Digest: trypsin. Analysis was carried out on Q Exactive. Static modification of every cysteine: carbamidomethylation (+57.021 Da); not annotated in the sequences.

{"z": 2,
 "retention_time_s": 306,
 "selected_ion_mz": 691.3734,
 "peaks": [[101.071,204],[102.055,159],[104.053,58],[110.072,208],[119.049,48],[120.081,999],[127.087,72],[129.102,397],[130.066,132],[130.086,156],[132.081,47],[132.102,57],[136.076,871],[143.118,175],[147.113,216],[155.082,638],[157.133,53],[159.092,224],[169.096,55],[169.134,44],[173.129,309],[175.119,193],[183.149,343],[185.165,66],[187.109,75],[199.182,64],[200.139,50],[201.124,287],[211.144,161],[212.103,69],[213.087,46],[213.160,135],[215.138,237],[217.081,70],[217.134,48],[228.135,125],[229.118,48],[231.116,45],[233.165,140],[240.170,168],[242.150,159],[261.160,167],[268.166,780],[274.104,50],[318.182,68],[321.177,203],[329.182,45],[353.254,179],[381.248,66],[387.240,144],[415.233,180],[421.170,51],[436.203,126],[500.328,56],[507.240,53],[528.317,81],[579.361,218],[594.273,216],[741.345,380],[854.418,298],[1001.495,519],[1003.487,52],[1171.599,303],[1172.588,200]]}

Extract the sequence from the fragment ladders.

The precursor's neutral mass is 1380.732 Da, given m/z 691.3734 and charge 2+.

The y series goes from the C-terminus, and its starting value is water plus a proton (19.018):
y1 147.113: +128.095 = K
y3 321.177: +174.064 = perhaps S + S
y4 436.203: +115.026 = D
y5 507.240: +71.037 = A
y6 594.273: +87.033 = S
y7 741.345: +147.072 = F
y8 854.418: +113.073 = L/I
y9 1001.495: +147.077 = F
y11 1171.599: +170.104 = maybe A + V, or G + L/I; order not shown
Beyond the last y ion, up to the whole peptide (MH+): 210.14 = maybe L/I + P; order not shown

b ions: N-terminus first, starting mass one proton (1.007):
b2 211.144: +210.137 = maybe L/I + P; order not shown
b3 268.166: +57.022 = G
b4 381.248: +113.082 = L/I
b5 528.317: +147.069 = F

Result: [210.137]GLFLFSAD[174.064]K, incomplete where a mass is shown. L is written for L/I.

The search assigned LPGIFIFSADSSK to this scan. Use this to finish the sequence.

The gap of 210.137 is LP, calculated 210.137.
The gap of 174.064 is SS, calculated 174.064.
Calculated mass 1380.729 Da; observed 1380.732 Da.

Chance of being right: 99%
Explained peaks: F immonium at 120.081 | int. PG-CO at 127.087 | y1-H2O at 129.102 | y1-NH3 at 130.086 | y1 at 147.113 | int. PG at 155.082 | a2 at 183.149 | b2 at 211.144 | int. IF-CO at 233.165 | a3 at 240.170 | int. IF at 261.160 | b3 at 268.166 | int. SAD at 274.104 | int. GIF at 318.182 | y3 at 321.177 | a4 at 353.254 | b4 at 381.248 | int. PGIF at 415.233 | int. FSAD at 421.170 | y4 at 436.203 | y5 at 507.240 | b5 at 528.317 | y6 at 594.273 | y7 at 741.345 | y8 at 854.418 | y9 at 1001.495 | y11 at 1171.599